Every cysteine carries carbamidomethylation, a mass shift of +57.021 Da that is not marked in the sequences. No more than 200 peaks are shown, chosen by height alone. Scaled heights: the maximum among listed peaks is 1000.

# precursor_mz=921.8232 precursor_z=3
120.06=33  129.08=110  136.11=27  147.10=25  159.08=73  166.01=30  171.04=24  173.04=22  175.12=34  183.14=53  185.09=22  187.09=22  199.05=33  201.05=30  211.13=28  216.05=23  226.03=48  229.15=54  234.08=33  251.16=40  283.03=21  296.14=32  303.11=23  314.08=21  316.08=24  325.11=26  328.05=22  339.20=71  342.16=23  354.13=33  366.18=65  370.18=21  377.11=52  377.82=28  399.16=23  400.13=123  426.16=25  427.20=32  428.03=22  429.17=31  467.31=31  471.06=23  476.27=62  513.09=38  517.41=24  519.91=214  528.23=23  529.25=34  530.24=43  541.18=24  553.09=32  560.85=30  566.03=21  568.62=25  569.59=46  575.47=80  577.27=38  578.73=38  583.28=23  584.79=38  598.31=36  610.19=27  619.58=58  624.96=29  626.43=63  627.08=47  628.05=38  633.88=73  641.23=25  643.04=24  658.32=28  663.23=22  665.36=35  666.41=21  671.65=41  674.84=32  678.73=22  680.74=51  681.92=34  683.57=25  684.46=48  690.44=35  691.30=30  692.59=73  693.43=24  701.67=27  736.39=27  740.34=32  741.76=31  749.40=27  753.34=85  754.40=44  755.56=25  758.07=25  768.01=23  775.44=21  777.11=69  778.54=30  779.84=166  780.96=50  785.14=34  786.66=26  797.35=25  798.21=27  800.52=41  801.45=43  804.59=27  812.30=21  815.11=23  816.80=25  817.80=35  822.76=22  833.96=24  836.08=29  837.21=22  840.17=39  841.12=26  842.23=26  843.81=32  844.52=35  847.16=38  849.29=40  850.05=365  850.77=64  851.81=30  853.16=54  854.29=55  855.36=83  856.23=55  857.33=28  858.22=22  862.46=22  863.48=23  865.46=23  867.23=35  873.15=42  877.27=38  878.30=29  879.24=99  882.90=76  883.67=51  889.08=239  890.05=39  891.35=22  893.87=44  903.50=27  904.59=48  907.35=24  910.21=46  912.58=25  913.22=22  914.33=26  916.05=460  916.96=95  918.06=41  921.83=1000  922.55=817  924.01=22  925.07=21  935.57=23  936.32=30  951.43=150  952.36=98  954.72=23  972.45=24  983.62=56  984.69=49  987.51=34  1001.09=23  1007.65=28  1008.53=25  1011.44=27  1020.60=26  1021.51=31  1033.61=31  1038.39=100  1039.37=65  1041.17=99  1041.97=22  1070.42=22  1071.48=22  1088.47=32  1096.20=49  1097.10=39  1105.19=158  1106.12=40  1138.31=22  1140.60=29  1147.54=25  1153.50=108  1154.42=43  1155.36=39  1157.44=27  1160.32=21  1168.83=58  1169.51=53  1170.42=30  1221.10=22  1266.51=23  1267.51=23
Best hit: ESPIKQDGTLSVEILDSPTPQKPQR 99%
Calculated monoisotopic mass: 2762.4450 Da
Matched intensity: 28%
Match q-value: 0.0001
Fragment matches: [(175.12, "y1"), (303.11, "y2"), (400.13, "y3"), (528.23, "y4"), (753.34, "y6"), (377.11, "y6^2+"), (951.43, "y8"), (476.27, "y8^2+"), (1038.39, "y9"), (519.91, "y9^2+"), (1153.50, "y10"), (577.27, "y10^2+"), (1266.51, "y11"), (633.88, "y11^2+"), (904.59, "y16^2+"), (983.62, "y18^2+"), (1041.17, "y19^2+"), (1105.19, "y20^2+"), (1169.51, "y21^2+"), (779.84, "y21^3+"), (850.05, "y23^3+"), (314.08, "b3"), (427.20, "b4"), (855.36, "b8"), (578.73, "b11^2+"), (916.05, "prec-H2O^3+"), (754.40, "y6 iso1"), (856.23, "b8 iso1"), (952.36, "y8 iso1"), (1039.37, "y9 iso1"), (1154.42, "y10 iso1"), (1267.51, "y11 iso1")]

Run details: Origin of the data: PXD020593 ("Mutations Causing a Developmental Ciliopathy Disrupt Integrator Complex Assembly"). Species in the dataset: Drosophila melanogaster and Homo sapiens. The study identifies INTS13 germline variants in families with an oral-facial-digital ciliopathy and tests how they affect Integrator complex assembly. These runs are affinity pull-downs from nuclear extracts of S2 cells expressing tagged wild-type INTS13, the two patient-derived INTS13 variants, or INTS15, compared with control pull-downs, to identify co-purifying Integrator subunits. Protease: trypsin. Acquisition instrument: Orbitrap Fusion. Low-resolution MS/MS; allow 0.5 m/z on fragment masses.